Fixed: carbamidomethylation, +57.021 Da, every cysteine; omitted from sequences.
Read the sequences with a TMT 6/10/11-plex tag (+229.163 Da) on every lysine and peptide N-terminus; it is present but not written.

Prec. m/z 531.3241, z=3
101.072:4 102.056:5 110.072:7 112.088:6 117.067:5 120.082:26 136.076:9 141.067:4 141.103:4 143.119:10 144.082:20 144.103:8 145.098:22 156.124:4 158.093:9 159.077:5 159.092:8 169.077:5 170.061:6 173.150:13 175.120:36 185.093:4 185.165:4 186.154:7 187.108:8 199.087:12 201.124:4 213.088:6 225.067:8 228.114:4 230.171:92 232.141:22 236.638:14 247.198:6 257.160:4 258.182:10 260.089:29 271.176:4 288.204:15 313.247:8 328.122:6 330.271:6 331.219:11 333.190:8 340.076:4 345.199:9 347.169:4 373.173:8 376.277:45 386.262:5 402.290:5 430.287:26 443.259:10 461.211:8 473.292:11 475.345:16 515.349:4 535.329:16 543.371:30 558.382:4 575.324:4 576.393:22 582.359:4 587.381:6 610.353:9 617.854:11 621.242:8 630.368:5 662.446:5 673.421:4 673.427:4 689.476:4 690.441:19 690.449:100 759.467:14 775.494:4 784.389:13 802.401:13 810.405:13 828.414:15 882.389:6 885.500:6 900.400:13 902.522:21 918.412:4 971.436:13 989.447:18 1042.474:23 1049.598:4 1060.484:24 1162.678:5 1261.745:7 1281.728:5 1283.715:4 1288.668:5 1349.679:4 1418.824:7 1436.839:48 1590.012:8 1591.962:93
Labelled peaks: 112.088 imm(R-NH3), 120.082 imm(F), 230.171 intact tag, 258.182 y2-NH3 2+, 331.219 b1, 376.277 y1, 402.290 a2, 430.287 b2, 443.259 y6-NH3 2+, 515.349 y2-NH3, 543.371 b3, 662.446 a4, 673.421 y4-NH3, 690.441 b4, 690.449 y4, 885.500 y6-NH3, 902.522 b6, 1049.598 y7, 1162.678 y8, 1261.745 y9, 1591.962 parent
Candidate: TVLFPDGTRK (high, 99%)
Molecular formula: C67[13C]8H124N16[15N]2O19 | Monoisotopic mass: 1590.9499 Da | Mass error: +0.3 ppm | Backbone bonds with an ion: 6 of 9 | From protein: Pyrimidine/purine nucleoside phosphorylase (ppnP, Q0K784) | Protein positions: 27-36 | Peptide ends: one end was not made by the enzyme

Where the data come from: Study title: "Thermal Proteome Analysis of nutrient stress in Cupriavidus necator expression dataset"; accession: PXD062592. This sample is of Cupriavidus necator H16 origin. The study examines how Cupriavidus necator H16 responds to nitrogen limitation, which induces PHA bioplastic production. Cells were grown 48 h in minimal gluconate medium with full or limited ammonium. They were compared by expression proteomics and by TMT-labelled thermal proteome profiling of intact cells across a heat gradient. The protease here was trypsin. The instrument in this experiment was Q Exactive. Peaks come from MaxQuant's processed lists, in which most multiply charged fragments are given as 1+.